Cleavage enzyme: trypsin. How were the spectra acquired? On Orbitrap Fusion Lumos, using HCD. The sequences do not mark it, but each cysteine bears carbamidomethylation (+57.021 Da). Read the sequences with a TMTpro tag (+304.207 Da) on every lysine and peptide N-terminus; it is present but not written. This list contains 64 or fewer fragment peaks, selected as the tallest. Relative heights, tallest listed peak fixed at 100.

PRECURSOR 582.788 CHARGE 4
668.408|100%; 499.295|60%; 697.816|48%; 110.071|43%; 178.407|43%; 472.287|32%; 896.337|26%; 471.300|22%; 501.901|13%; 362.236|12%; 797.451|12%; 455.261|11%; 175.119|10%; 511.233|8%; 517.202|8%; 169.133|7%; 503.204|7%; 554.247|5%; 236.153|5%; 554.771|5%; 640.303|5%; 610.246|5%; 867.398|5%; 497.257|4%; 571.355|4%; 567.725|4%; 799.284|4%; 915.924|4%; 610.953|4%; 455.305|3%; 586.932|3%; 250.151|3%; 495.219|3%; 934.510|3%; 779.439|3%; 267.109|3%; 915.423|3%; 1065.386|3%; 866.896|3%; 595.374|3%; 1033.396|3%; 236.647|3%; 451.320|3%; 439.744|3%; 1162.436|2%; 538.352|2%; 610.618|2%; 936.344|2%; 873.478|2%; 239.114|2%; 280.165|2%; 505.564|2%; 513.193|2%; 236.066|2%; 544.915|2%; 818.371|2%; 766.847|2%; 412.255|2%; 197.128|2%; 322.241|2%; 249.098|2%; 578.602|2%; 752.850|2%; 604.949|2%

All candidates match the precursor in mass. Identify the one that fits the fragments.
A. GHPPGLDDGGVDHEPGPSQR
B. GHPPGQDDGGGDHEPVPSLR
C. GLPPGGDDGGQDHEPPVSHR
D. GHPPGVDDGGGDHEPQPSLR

Selected: B, GHPPGQDDGGGDHEPVPSLR. Count the b and y ions that match: 8 for A, 21 for B, 4 for C and 10 for D.

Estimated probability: 0.99
Peak annotations: 110.071 is imm(H) | 169.133 is PV-CO internal | 175.119 is y1 | 197.128 is PV internal | 236.647 is y4++ | 239.114 is HE-CO internal | 249.098 is HE-H2O internal | 250.151 is b2++ | 267.109 is HE internal | 362.236 is b1 | 439.744 is b6++ | 455.261 is y4-NH3 | 471.300 is a2 | 472.287 is y4 | 495.219 is PPGQD internal | 497.257 is b7++ | 499.295 is b2 | 511.233 is b13+++ | 513.193 is PGQDD internal | 554.247 is b14+++ | 554.771 is b8++ | 571.355 is y5 | 610.246 is PPGQDD internal | 610.618 is y18+++ | 610.953 is y18+++ isotope | 640.303 is b11++ | 668.408 is y6 | 697.816 is b12++ | 779.439 is y7-H2O | 797.451 is y7 | 818.371 is y16++ | 866.896 is y17++ | 867.398 is y17++ isotope | 915.423 is y18++ | 915.924 is y18++ isotope | 934.510 is y8